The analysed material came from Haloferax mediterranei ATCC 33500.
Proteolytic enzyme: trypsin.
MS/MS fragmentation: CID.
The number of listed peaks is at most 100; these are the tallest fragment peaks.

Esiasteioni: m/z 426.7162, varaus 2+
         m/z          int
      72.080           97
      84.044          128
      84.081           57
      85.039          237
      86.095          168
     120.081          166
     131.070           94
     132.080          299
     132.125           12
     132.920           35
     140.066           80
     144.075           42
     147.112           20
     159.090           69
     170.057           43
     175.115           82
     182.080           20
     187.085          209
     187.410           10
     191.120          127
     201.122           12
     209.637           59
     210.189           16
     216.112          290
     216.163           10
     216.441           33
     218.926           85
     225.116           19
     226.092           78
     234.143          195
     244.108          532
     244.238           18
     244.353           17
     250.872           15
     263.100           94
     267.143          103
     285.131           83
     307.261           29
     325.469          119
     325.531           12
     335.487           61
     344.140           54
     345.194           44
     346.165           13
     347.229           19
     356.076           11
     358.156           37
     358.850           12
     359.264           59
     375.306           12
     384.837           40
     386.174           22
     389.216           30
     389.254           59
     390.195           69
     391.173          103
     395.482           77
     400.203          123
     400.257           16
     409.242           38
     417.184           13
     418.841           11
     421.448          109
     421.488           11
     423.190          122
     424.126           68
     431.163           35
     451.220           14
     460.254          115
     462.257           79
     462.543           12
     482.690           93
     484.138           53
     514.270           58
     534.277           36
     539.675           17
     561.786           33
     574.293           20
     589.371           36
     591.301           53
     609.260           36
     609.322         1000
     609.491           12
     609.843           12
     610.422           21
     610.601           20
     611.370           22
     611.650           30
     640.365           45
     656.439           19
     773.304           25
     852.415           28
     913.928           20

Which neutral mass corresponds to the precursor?
851.418 Da, i.e. (m/z − 1.00728) × 2.

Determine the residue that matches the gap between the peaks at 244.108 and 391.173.
That is a gap of 147.065, so it matches phenylalanine (F) (residue mass 147.068).

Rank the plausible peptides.
GWFDISK [confident]

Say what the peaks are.
imm K-NH3: 84.081
imm L/I: 86.095
imm F: 120.081
y1: 147.112
imm W: 159.090
a2: 216.112
y2: 234.143
b2: 244.108
y3: 347.229
b3: 391.173
y4: 462.257
y5: 609.322

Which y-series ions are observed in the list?
y1, y2, y3, y4 and y5.